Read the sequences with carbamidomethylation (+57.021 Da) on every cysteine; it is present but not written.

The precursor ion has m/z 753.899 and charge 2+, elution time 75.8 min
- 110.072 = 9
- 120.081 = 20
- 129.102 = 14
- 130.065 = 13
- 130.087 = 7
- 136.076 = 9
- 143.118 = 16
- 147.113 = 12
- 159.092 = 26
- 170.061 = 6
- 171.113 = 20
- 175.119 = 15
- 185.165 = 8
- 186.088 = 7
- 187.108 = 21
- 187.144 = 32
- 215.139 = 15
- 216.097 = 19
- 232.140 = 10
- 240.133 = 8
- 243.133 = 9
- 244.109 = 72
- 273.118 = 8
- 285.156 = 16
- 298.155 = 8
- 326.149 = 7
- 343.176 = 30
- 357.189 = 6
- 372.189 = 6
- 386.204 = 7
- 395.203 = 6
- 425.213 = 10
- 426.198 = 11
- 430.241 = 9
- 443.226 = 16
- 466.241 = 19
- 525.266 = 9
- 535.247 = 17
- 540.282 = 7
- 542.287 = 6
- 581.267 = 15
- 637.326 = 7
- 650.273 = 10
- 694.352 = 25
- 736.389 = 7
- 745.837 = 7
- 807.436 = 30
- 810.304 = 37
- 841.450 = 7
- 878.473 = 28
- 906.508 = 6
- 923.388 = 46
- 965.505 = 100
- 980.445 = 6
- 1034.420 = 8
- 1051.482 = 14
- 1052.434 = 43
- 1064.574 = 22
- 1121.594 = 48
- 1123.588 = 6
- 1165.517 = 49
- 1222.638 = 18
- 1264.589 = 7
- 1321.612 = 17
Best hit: VANTGVSAIIDAYGR
Conf.: 99%
Chemical formula: C65H107N19O22; Cleavages seen: 13 of 14; Protein match: Apolipoprotein N-acyltransferase (lnt, A0ABX6EGC1); Neutral mass: 1505.783 Da
Fragment matches: 175.119 y1, 232.140 y2, 395.203 y3, 466.241 y4, 581.267 y5, 694.352 y6, 807.436 y7, 878.473 y8, 965.505 y9, 1064.574 y10, 1121.594 y11, 1222.638 y12, 171.113 b2, 285.156 b3, 386.204 b4, 443.226 b5, 425.213 b5-H2O, 426.198 b5-NH3, 525.266 b6-NH3, 143.118 a2, 186.088 internal AN, 187.108 internal VS, 216.097 internal NT, 273.118 internal NTG, 372.189 internal NTGV, 136.076 immonium Y
Looks chimeric with: WGVLELCDSESGR, 2+, precursor 754.34. Ions: 244.109 b2, 343.176 b3, 535.247 y5, 650.273 y6, 810.304 y7, 923.388 y8, 1052.434 y9, 1165.517 y10, 1264.589 y11, 1321.612 y12

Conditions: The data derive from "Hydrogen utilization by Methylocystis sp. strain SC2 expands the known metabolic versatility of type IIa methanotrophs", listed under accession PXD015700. The biological material was derived from Methylocystis hydrogenophila. Conditions of this sample: strain: SC2; material: cells. Proteolysis: trypsin. MS instrument: Q Exactive.